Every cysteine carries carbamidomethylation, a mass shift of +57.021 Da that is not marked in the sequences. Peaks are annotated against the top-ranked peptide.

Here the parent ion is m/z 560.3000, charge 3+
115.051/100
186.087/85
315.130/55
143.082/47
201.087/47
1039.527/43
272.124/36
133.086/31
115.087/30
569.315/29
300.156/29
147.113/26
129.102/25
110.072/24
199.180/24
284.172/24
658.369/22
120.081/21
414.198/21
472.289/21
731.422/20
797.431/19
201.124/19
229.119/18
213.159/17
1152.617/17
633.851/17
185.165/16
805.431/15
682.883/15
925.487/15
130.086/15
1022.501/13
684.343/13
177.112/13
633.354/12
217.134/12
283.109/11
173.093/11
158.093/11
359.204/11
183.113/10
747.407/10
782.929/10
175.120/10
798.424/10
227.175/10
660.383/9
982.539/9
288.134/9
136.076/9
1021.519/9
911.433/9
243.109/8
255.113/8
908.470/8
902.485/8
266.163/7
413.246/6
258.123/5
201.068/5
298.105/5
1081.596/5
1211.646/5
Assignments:
110.072: imm(H)
115.051: b1
129.102: y1-H2O
130.086: y1-NH3
147.113: y1
158.093: a2
173.093: AE-CO internal
185.165: VL-CO internal
186.087: b2
199.180: LI-CO internal
201.087: AE internal
201.124: EV-CO internal
213.159: VL internal
227.175: LI internal
229.119: EV internal
243.109: NQ internal
266.163: y2-H2O
284.172: y2
300.156: AEV internal
315.130: b3
414.198: b4
569.315: y4
633.354: y10 2+
633.851: b11 2+
682.883: y11 2+
684.343: y5
747.407: y12 2+
782.929: y13 2+
797.431: y6
925.487: y7
1021.519: y8-H2O
1022.501: y8-NH3
1039.527: y8
1152.617: y9
Ranking:
* (+43.01)-AAEVLINQLDREHK, 99%
Modified residues: carbamylation on the N-terminus
Formula: C71H119N23O24
Calculated mass: 1677.8798 Da
Precursor error: -1.0 ppm
Source protein: Cytoplasmic dynein 2 heavy chain 1 (DYNC2H1, Q8NCM8)
Position in protein: 3171-3184
Species: Homo sapiens
Residues the ladder does not order: none

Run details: The specimen is from Homo sapiens. For digestion, trypsin was used. Peptides were fragmented with HCD.